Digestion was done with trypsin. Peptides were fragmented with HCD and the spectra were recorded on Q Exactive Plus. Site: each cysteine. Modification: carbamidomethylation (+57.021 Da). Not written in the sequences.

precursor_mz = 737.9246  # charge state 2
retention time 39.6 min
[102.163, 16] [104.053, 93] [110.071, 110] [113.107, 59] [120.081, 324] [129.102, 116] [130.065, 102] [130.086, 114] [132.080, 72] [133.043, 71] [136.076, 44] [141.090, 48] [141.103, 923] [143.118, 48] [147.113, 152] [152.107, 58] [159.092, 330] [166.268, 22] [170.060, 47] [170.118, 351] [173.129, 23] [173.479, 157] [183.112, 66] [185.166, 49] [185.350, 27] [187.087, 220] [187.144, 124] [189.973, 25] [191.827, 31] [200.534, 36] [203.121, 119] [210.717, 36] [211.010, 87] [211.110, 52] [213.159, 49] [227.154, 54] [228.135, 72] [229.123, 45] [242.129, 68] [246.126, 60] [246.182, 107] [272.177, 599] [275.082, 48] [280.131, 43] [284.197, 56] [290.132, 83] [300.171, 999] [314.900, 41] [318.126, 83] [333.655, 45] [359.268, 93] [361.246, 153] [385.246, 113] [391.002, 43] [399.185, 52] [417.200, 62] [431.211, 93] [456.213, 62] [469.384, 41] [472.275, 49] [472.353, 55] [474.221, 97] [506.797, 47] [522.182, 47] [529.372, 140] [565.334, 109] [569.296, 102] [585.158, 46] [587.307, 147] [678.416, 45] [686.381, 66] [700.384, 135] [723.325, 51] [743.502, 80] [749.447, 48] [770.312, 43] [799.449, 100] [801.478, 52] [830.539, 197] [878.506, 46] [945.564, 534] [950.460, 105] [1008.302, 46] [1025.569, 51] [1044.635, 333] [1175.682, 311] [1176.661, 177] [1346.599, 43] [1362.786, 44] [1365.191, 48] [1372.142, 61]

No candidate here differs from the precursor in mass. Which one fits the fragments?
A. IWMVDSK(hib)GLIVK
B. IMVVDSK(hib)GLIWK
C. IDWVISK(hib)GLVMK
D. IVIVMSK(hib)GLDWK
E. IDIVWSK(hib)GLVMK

The answer is IWMVDSK(hib)GLIVK, option A. Counting the matched b and y ions gives 12 for A, 1 for B, 1 for C, 2 for D and 1 for E.

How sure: strong, 90%
Fragment matches:
- b2, 300.171
- a2, 272.177
- y8, 945.564
- y9, 1044.635
- immonium W, 159.092
- y10, 1175.682
- y7, 830.539
- y1, 147.113
- y5, 529.372
- y1-18, 129.102
- y1-17, 130.086
- internal K(hib)GL, 385.246
- y2, 246.182
- internal DSK(hib)G, 474.221
- y3, 359.268
- b3, 431.211
- immonium M, 104.053
- y6, 743.502
- internal DSK(hib), 417.200
- internal GLI, 284.197
- y4, 472.353
- internal SK(hib)GL, 472.275